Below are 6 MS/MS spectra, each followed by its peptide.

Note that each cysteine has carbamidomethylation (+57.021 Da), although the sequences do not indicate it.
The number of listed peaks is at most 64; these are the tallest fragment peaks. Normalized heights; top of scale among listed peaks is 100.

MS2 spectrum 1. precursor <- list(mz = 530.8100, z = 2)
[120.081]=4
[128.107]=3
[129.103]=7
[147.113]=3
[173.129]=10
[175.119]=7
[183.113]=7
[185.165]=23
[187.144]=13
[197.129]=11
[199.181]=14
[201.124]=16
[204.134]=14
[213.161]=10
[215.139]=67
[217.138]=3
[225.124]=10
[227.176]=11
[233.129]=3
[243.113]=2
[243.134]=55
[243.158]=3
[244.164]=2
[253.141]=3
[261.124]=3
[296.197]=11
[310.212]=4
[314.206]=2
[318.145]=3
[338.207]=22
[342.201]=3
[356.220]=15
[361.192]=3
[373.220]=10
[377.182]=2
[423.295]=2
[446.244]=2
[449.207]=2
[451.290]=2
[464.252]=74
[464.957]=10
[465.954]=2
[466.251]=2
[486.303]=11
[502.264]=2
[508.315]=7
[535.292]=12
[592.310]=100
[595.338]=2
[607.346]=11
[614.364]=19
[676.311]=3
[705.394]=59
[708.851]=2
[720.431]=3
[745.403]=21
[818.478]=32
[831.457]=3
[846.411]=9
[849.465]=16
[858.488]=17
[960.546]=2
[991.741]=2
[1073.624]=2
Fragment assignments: y6 at 592.310, y4 at 464.252, a2 at 215.139, y7 at 705.394, b2 at 243.134, y8 at 818.478, b3-H2O at 338.207, b3 at 356.220, y2 at 204.134, internal LL-CO at 199.181, y5 at 535.292, internal LL at 227.176, b2-H2O at 225.124, y1-H2O at 129.103, b5-H2O at 508.315, internal PY at 261.124, internal PY-CO at 233.129, internal PYG at 318.145, y1 at 147.113, b4-H2O at 451.290, y4-H2O at 446.244
Possible peptides:
- ELLLGAPYGK 99%

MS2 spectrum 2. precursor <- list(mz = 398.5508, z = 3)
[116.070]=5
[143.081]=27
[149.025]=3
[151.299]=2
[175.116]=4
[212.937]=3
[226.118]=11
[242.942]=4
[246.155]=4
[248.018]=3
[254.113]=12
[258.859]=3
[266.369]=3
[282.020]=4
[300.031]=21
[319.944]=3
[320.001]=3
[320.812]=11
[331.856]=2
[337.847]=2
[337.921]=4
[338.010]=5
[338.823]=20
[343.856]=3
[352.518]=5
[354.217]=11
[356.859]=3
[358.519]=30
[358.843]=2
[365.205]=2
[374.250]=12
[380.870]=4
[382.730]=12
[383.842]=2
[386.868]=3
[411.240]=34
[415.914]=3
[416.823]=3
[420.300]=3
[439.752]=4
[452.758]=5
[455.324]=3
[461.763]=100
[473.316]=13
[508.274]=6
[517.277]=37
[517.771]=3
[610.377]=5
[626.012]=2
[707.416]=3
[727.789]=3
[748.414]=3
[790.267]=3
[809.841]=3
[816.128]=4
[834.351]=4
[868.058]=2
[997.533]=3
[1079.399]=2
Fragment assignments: y9^2 at 461.763, y10-NH3^2 at 517.277, y8^2 at 411.240, y4 at 473.316, b2-H2O at 254.113, y7^2 at 382.730, y3 at 374.250, y6^2 at 354.217, a1 at 116.070, y9-H2O^2 at 452.758, y5 at 610.377, y1 at 175.116, y2 at 246.155
Possible peptides:
- (ac)-TQTGGPHVKAR 99%

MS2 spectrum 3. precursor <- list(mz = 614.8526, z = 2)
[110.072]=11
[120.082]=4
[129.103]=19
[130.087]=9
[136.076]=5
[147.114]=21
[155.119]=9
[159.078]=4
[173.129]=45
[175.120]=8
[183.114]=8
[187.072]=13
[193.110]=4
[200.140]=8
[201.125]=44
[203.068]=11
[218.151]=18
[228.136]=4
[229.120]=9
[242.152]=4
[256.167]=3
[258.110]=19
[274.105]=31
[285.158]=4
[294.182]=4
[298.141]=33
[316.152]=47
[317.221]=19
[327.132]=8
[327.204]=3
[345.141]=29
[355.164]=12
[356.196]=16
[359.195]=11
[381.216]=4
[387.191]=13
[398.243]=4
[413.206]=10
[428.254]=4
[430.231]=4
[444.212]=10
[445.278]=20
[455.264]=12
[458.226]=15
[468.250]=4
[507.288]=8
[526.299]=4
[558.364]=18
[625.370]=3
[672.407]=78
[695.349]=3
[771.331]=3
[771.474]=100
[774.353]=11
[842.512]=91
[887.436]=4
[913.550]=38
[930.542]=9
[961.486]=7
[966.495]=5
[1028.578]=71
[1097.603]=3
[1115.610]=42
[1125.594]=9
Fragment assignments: y7 at 771.474, y8 at 842.512, y6 at 672.407, y10 at 1028.578, b3 at 316.152, a2 at 173.129, b2 at 201.125, y11 at 1115.610, y9 at 913.550, b3-H2O at 298.141, internal SDA at 274.105, internal SDAA at 345.141, y1 at 147.114, y4 at 445.278, y3 at 317.221, y1-H2O at 129.103, internal DAA at 258.110, y5 at 558.364, y2 at 218.151, internal NLQ at 356.196, b5 at 458.226, internal DA at 187.072, b4 at 387.191, internal VNLQ at 455.264, internal SD at 203.068, a4 at 359.195, y1-NH3 at 130.087, y2-H2O at 200.140, b2-H2O at 183.114, y4-NH3 at 428.254, a5 at 430.231, internal NL at 228.136, internal DA-CO at 159.078, internal LQ at 242.152, internal AVNL at 398.243, internal AVN at 285.158, internal VNL at 327.204, y11-H2O at 1097.603
Possible peptides:
- LSDAAVNLQVAK 99%

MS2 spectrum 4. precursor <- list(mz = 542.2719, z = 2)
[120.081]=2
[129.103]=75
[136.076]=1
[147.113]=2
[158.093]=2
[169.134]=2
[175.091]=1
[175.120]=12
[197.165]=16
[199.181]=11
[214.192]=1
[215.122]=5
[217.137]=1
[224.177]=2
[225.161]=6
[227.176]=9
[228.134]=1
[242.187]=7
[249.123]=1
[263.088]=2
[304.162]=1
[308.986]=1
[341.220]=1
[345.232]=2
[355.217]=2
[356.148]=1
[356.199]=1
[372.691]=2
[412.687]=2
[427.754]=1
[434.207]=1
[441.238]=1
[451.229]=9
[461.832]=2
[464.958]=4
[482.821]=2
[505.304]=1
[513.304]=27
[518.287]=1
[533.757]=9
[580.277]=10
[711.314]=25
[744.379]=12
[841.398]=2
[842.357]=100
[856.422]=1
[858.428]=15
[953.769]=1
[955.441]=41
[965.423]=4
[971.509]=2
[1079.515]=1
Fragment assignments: y6 at 842.357, y7 at 955.441, y5 at 711.314, y1 at 175.120, y4 at 580.277, y3 at 451.229, prec-NH3^2 at 533.757, b2 at 242.187, b2-NH3 at 225.161, b2-H2O at 224.177, y1-NH3 at 158.093, b3-H2O at 355.217, internal MM at 263.088, a3 at 345.232, imm. F at 120.081, y2 at 304.162, y3-NH3 at 434.207, a2 at 214.192, b3-NH3 at 356.199
Possible peptides:
- KIMMEFER 99%

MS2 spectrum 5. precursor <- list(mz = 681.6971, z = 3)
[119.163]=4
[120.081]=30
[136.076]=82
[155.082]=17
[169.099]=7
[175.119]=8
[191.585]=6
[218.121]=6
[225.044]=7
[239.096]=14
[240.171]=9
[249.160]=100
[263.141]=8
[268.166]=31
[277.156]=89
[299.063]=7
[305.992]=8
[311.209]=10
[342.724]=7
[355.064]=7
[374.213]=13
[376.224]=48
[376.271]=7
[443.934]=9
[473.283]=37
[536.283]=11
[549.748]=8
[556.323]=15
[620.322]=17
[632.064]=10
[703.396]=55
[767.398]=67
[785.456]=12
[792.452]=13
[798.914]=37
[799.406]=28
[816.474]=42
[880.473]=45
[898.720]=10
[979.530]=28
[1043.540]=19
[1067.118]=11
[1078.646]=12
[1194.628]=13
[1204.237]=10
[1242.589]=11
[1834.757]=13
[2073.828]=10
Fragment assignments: a2 at 249.160, b2 at 277.156, imm. Y at 136.076, y6 at 767.398, b3 at 376.224, y7 at 880.473, y7-CH4SO at 816.474, y4 at 473.283, y14^2 at 798.914, internal VAP at 268.166, imm. F at 120.081, y8 at 1043.540, internal PG at 155.082, y5 at 620.322, y5-CH4SO at 556.323, y3 at 374.213, y10-CH4SO at 1194.628, b8 at 785.456, y1 at 175.119, internal YV at 263.141, internal AP at 169.099
Possible peptides:
- IYVAPGIANTYLFM(ox)VQAR 99%

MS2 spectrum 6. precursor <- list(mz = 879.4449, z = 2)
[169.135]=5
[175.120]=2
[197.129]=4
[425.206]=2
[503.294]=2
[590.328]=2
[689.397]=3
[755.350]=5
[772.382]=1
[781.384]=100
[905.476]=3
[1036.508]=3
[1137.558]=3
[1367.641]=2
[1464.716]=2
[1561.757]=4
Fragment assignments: y15^2 at 781.384, a2 at 169.135, b2 at 197.129, y15 at 1561.757, y9 at 905.476, y11 at 1137.558, y10 at 1036.508, y7 at 689.397, y14 at 1464.716, y6 at 590.328, internal PPTE at 425.206, y1 at 175.120, y13 at 1367.641, y5 at 503.294, y15-H2O^2 at 772.382
Possible peptides:
- PVPPTETMSEVSGATVR 99%

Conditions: The origin of the sample is Homo sapiens. Method used for fragmentation: HCD.